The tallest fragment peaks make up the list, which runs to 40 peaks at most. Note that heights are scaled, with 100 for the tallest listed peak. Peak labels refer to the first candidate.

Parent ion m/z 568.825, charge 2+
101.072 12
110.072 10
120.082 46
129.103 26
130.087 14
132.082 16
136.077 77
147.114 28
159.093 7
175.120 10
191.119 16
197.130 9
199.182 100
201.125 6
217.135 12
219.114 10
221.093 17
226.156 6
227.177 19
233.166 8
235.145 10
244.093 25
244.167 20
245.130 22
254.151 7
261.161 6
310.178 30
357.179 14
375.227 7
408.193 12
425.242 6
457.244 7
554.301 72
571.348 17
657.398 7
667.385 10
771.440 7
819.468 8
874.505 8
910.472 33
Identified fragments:
* 199.182 = a2
* 136.077 = imm Y
* 554.301 = y4
* 120.082 = imm F
* 910.472 = y7
* 310.178 = y2
* 147.114 = y1
* 129.103 = y1-H2O
* 244.093 = internal DQ
* 245.130 = internal PF
* 227.177 = b2
* 130.087 = y1-NH3
* 357.179 = internal IDQ
* 101.072 = imm Q
* 217.135 = internal PF-CO
* 408.193 = internal PFY
* 667.385 = y5
* 457.244 = y3
Peptide matches:
#1 LIDQLPFYK (99%)
Modifications: none; Chemical formula: C56H85N11O14; Monoisotopic mass: 1135.6277 Da; Intensity explained: 72%; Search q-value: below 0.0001; Protein: XPG-I domain-containing protein (CAALFM_C403290WA, A0A1D8PLT5); Residues: 774-782; Measured neutral mass: 1135.635 Da; Order not shown by the fragments: D3-Q4

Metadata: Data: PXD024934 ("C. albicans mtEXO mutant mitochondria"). Biological source: Candida albicans. Experimental condition: material: isolated mitochondria; extract: FASP trypsin digest. The proteins were cleaved with trypsin. MS/MS on LTQ Orbitrap Elite, fragmentation by HCD.